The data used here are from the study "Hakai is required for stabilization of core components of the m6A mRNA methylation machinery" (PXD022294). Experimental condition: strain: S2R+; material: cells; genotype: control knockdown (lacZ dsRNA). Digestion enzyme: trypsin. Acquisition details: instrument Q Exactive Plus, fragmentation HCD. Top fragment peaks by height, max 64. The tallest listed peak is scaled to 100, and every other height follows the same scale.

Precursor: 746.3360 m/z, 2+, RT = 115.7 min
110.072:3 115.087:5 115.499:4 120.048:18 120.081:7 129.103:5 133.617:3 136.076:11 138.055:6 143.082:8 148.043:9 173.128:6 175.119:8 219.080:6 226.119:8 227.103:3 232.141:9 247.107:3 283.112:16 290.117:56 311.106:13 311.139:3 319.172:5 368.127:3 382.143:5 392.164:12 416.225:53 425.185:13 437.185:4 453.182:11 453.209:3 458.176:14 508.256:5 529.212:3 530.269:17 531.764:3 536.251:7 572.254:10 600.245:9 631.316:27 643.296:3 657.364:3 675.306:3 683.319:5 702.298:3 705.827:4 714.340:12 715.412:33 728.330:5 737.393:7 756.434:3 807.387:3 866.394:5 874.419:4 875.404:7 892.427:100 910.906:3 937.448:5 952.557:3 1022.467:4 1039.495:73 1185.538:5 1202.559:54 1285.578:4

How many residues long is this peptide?
Residue count: 13.

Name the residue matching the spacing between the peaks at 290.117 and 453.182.
gap=163.065; residue=tyrosine (Y); residue mass=163.063

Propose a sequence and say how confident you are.
AAM[Oxidation]YFFNTNPSGR
Match confidence: 99%

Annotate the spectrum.
m/z 175.12: y1 +R
m/z 232.14: y2 +G
m/z 319.17: y3 +S
m/z 416.23: y4 +P
m/z 530.27: y5 +N
m/z 631.32: y6 +T
m/z 892.43: y8 +FN
m/z 1039.50: y9 +F
m/z 1202.56: y10 +Y
m/z 675.31: y11++ +M[Oxidation]
m/z 143.08: b2 +AA
m/z 290.12: b3 +M[Oxidation]
m/z 453.18: b4 +Y
m/z 600.25: b5 +F
m/z 728.33: y7-NH3
m/z 874.42: y8-H2O
m/z 875.40: y8-NH3
m/z 1022.47: y9-NH3
m/z 1185.54: y10-NH3
m/z 226.12: b3-CH4SO
m/z 536.25: b5-CH4SO
m/z 683.32: b6-CH4SO
m/z 115.09: a2
m/z 425.19: a4
m/z 572.25: a5
m/z 714.34: precursor-CH4SO++
m/z 219.08: int. AM[Oxidation]
m/z 283.11: int. M[Oxidation]Y-CO
m/z 311.11: int. M[Oxidation]Y
m/z 311.14: int. YF
m/z 382.14: int. AM[Oxidation]Y
m/z 458.18: int. M[Oxidation]YF
m/z 529.21: int. AM[Oxidation]YF
m/z 120.08: imm. F
m/z 136.08: imm. Y

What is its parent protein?
RE10805p (CG7627-RA, B3DN70), residues 857 to 869; it is shared, with other genes numbering 3.

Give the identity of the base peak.
Peak at m/z 892.427, assigned y8: the last 8 residues (FNTNPSGR), charge 1+.

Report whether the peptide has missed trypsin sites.
No, none.

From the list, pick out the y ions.
y1, y2, y3, y4, y5, y6, y8, y9, y10 and y11.